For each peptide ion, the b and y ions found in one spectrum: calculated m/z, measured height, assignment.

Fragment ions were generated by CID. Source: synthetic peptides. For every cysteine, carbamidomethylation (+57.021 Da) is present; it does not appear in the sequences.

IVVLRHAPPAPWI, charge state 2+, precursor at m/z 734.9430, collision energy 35
318.181 2 y_2
415.234 18 y_3
443.785 2 b_8++
527.830 7 b_10++
576.356 4 b_11++
579.333 2 y_10++
581.413 5 b_5
583.324 3 y_5
628.867 9 y_11++
669.396 30 b_12++
678.401 10 y_12++
680.377 96 y_6
718.472 9 b_6
751.414 3 y_7
789.509 100 b_7
886.562 4 b_8
888.473 3 y_8
983.615 1 b_9
1044.574 4 y_9
1054.652 42 b_10
1157.658 2 y_10
1256.726 1 y_11

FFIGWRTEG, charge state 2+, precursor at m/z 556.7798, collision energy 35
205.082 1 y_2
295.144 82 b_2
306.130 6 y_3
353.169 1 y_6++
408.228 25 b_3
409.711 29 y_7++
454.742 2 b_7++
462.231 24 y_4
465.250 12 b_4
483.246 6 y_8++
519.264 53 b_8++
648.310 28 y_5
651.329 8 b_5
705.331 95 y_6
807.430 10 b_6
818.416 100 y_7
908.478 4 b_7
965.484 1 y_8

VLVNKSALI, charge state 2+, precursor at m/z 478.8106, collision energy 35
213.160 38 b_2
245.186 8 y_2
312.228 9 b_3
356.721 2 b_7++
372.734 11 y_7++
403.255 3 y_4
413.263 17 b_8++
426.271 3 b_4
429.276 6 y_8++
531.350 4 y_5
554.366 2 b_5
645.393 31 y_6
712.435 13 b_7
744.461 100 y_7
825.519 25 b_8
857.545 4 y_8

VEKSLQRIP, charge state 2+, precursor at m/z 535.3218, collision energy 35
229.118 6 b_2
257.161 1 y_4++
343.198 2 b_6++
357.213 2 b_3
385.256 9 y_3
421.266 35 y_7++
444.245 11 b_4
477.790 100 b_8++
485.788 10 y_8++
513.314 48 y_4
557.329 4 b_5
626.398 8 y_5
685.388 3 b_6
713.430 29 y_6
841.489 9 b_7
954.573 11 b_8

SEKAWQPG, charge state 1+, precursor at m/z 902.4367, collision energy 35
416.214 6 b_4
487.230 1 y_4
602.293 18 b_5
686.362 5 y_6
730.352 100 b_6
827.405 3 b_7

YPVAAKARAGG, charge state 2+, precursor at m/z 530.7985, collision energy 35
261.123 19 b_2
315.684 3 b_6++
351.203 11 b_7++
360.199 21 y_4
400.741 29 y_9++
429.253 13 b_8++
431.236 45 y_5
449.267 100 y_10++
464.772 10 b_9++
493.283 8 b_10++
502.266 14 b_5
559.331 32 y_6
630.361 54 b_6
701.398 73 b_7
800.474 39 y_9
857.499 2 b_8
897.526 4 y_10

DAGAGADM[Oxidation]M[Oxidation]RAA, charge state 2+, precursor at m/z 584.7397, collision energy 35
187.071 3 b_2
244.093 19 b_3
315.130 17 b_4
317.193 6 y_3
372.151 6 b_5
399.168 2 y_7++
443.188 11 b_6
463.197 13 y_9++
464.229 7 y_4
491.708 72 y_10++
504.697 39 b_10++
527.226 11 y_11++
540.216 100 b_11++
558.215 11 b_7
611.264 9 y_5
705.251 3 b_8
726.291 39 y_6
797.328 17 y_7
852.286 4 b_9
854.349 62 y_8
925.387 4 y_9
982.408 5 y_10

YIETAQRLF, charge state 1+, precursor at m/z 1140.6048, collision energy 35
406.197 2 b_3
435.271 3 y_3
507.245 2 b_4
563.330 4 y_4
578.282 5 b_5
634.367 4 y_5
706.341 7 b_6
735.415 93 y_6
862.442 100 b_7
864.457 6 y_7
975.526 76 b_8
977.541 6 y_8

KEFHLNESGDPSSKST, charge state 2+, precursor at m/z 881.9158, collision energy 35
335.193 2 y_3
405.213 1 b_3
422.225 2 y_4
542.272 4 b_4
606.309 55 y_6
655.356 7 b_5
671.307 1 b_12++
714.823 4 b_13++
753.347 6 y_14++
769.399 4 b_6
778.358 2 y_8
778.871 15 b_14++
817.868 4 y_15++
822.387 15 b_15++
865.390 5 y_9
898.442 6 b_7
985.474 3 b_8
994.432 2 y_10
1042.495 1 b_9
1108.475 9 y_11
1157.522 100 b_10
1221.559 5 y_12
1341.607 3 b_12
1358.618 3 y_13
1428.639 4 b_13
1505.687 3 y_14

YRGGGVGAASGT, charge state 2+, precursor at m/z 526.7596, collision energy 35
177.087 6 y_2
264.119 6 y_3
320.172 12 b_2
335.156 18 y_4
395.204 12 b_9++
406.193 6 y_5
438.720 47 b_10++
445.228 24 y_11++
463.215 18 y_6
467.230 76 b_11++
491.236 12 b_5
590.305 35 b_6
647.326 12 b_7
718.363 59 b_8
733.348 18 y_10
789.400 100 b_9
876.432 53 b_10
933.454 18 b_11

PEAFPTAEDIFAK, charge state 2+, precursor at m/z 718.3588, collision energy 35
227.103 6 b_2
298.140 16 b_3
361.690 1 y_6++
365.218 2 y_3
445.208 22 b_4
447.732 1 y_8++
478.302 6 y_4
496.258 5 y_9++
542.261 3 b_5
569.793 6 y_10++
593.329 4 y_5
605.311 8 y_11++
643.309 3 b_6
669.832 7 y_12++
793.409 5 y_7
843.388 2 b_8
894.457 4 y_8
958.415 4 b_9
991.509 100 y_9
1071.499 2 b_10
1138.578 15 y_10
1209.615 16 y_11
1218.568 2 b_11
1289.605 5 b_12

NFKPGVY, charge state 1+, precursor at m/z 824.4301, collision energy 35
262.119 18 b_2
281.150 2 y_2
338.171 2 y_3
390.214 19 b_3
435.224 76 y_4
487.266 4 b_4
544.288 6 b_5
563.319 50 y_5
643.356 100 b_6
710.387 7 y_6

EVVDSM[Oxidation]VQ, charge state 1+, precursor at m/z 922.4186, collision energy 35
393.180 5 y_3
443.214 2 b_4
480.212 9 y_4
530.246 3 b_5
595.239 18 y_5
677.281 41 b_6
694.308 28 y_6
776.349 100 b_7

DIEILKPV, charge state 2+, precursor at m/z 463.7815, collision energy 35
215.139 100 y_2
229.118 30 b_2
343.234 34 y_3
349.726 12 y_6++
356.716 2 b_6++
358.161 31 b_3
405.242 25 b_7++
406.268 13 y_7++
456.318 33 y_4
471.245 20 b_4
569.402 27 y_5
584.329 79 b_5
698.445 67 y_6
712.424 85 b_6
809.477 3 b_7